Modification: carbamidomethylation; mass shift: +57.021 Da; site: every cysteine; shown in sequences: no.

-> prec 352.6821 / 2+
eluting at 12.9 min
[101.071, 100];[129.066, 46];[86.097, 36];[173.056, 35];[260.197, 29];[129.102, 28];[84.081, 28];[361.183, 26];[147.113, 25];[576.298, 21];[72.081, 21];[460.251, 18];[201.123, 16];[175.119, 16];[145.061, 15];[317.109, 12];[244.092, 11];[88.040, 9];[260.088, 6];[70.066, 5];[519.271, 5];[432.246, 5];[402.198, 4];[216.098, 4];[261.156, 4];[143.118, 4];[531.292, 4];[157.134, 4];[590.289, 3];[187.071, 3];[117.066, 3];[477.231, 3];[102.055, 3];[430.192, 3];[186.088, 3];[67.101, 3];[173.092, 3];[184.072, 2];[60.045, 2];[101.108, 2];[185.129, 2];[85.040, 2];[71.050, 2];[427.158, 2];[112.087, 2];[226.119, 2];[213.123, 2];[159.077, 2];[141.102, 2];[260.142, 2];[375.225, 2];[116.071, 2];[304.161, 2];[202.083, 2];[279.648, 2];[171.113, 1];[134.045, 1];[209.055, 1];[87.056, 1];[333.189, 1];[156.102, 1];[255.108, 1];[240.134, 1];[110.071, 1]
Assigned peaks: 147.113 is y1, 260.197 is y2, 375.225 is y3, 432.246 is y4, 260.142 is y5^2+, 576.298 is y6, 129.066 is b2, 186.088 is b3, 129.102 is y1-18, 279.648 is y6-18^2+, 255.108 is b4-18, 427.158 is b6-18, 101.071 is a2, 117.066 is internal GS-28, 145.061 is internal GS, 173.056 is internal GD, 184.072 is internal GSG-18, 202.083 is internal GSG, 216.098 is internal AGS, 260.088 is internal SGD, 317.109 is internal GSGD, 60.045 is imm(S), 84.081 is imm(K-17), 86.097 is imm(L/I), 88.040 is imm(D), 101.108 is imm(K)
Proposed peptide: GAGSGDLK
Assignment confidence: confident
Molecular formula: C28H49N9O12
Explained intensity: 69%
Bond coverage: 6 of 7
Precursor neutral mass: 703.350 Da

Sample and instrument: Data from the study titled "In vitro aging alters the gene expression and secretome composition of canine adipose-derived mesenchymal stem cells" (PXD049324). Sample origin: Canis lupus familiaris. Conditions of this sample: strain: adipose-derived mesenchymal stem cells; material: secretome (conditioned culture medium); health: healthy donor; medium: serum-free DMEM low glucose, 48 h; extract: TCA/deoxycholate protein precipitation, trypsin digest. Protein cleavage by trypsin. Instrument used: Q Exactive Plus.